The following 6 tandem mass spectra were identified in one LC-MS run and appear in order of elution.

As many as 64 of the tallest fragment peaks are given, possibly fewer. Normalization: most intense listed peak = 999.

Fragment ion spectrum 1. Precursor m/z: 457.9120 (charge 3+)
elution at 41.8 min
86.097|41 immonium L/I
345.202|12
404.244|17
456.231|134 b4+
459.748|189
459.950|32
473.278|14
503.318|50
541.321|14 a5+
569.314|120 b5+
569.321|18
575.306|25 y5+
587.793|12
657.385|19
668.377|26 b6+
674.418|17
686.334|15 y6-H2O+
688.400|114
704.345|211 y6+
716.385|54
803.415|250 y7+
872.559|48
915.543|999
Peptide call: RGNQIVEEAVEK [0.90]
Modified residues: none

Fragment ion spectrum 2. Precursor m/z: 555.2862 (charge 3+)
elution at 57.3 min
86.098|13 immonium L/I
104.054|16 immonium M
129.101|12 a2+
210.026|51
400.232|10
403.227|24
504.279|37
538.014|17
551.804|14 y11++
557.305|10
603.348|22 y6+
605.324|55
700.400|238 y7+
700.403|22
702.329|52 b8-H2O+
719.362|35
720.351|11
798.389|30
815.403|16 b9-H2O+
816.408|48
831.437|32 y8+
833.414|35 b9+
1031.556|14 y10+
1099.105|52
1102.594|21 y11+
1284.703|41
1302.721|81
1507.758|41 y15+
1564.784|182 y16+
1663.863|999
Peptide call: VGGNYAASLMPGAEAKK [0.90]
Modified residues: none
Apparently also in the isolation window: LLHNPERIEVTPPNTTVER/4 at m/z 554.55, with y3+ 403.227, y4+ 504.279, y5+ 605.324, b11+ 1302.721

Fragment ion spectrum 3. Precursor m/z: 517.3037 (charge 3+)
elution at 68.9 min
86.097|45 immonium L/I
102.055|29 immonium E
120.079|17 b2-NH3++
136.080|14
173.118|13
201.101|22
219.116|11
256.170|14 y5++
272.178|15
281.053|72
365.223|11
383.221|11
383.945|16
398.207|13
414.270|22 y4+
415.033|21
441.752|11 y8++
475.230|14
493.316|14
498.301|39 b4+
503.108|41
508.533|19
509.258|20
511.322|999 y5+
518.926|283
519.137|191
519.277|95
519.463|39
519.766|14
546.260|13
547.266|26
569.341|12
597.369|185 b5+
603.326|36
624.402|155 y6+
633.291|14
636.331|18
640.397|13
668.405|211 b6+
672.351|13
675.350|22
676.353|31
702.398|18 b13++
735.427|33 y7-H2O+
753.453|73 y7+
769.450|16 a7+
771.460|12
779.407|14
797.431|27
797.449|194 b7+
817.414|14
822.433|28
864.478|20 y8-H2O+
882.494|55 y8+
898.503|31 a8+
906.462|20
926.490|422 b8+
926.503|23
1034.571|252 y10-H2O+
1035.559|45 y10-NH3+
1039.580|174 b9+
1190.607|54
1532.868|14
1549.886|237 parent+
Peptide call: VRLEVAEELPPAVK [0.99]
Modified residues: none

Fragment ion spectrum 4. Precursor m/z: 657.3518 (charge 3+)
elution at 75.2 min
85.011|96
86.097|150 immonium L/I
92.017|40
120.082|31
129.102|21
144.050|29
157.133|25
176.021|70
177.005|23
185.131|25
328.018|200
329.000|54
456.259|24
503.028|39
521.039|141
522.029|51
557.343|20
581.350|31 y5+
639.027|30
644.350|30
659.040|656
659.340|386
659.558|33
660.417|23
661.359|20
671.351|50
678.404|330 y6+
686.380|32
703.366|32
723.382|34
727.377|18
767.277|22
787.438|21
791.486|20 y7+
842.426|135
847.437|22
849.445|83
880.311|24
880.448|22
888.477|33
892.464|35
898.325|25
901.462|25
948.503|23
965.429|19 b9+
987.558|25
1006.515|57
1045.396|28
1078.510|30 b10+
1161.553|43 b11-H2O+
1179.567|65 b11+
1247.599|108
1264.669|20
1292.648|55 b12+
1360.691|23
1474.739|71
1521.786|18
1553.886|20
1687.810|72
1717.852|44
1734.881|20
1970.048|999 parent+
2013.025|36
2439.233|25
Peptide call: ASEDSRYVGLTLPHVLGR [0.90]
Modified residues: none

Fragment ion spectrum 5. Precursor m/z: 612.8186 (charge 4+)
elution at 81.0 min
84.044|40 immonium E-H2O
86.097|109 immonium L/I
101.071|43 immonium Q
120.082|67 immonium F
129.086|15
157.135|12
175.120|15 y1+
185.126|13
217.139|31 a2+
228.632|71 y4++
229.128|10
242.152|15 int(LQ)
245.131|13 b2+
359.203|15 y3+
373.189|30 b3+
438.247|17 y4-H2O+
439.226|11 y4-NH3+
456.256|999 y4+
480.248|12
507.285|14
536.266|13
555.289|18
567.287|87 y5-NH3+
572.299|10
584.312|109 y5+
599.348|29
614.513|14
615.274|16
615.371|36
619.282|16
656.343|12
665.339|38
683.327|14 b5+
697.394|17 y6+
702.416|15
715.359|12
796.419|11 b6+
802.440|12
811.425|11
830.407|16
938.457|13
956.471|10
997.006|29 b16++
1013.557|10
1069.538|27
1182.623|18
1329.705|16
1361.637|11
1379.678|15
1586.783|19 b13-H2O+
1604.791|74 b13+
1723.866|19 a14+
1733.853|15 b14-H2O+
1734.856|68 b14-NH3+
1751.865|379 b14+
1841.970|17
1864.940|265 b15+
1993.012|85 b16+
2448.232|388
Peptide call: MLQYFINKVHENSFLQPSPR [0.99]
Modified residues: none

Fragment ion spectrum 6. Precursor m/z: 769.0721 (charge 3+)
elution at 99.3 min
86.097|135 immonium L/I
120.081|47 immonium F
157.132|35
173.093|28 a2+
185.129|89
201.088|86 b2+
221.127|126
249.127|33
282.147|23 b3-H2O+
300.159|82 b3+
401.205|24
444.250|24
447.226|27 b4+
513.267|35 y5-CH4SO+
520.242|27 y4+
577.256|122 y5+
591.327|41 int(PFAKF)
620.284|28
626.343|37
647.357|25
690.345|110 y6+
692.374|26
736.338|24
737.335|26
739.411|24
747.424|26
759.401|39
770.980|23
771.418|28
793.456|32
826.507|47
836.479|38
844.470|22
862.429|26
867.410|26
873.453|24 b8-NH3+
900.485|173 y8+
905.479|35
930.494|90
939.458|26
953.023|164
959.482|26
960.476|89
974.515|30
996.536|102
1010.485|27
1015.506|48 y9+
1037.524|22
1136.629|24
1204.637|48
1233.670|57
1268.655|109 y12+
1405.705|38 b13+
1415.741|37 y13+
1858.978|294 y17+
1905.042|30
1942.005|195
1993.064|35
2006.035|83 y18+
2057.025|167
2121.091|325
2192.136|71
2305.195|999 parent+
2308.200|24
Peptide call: EAVFPFAKFPGVDPILGPEM[+15.9949]K [0.99]
Modified residues: oxidation on M20

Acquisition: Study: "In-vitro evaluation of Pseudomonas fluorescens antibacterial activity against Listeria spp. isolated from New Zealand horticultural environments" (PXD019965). Biological source: Pseudomonas fluorescens. Cultures grown 24 h in BHI broth, pelleted; whole-cell lysates urea-denatured, cysteines alkylated with iodoacetamide, trypsin digested; nanoLC-MS/MS on TripleTOF 6600 with information-dependent acquisition, ProteinPilot search against UniProt P. fluorescens. Conditions of this sample: material: cells; medium: BHI broth; time: 24 h growth; extract: whole-cell lysate, tryptic digest. Digest: trypsin. Instrument of acquisition: TripleTOF 6600.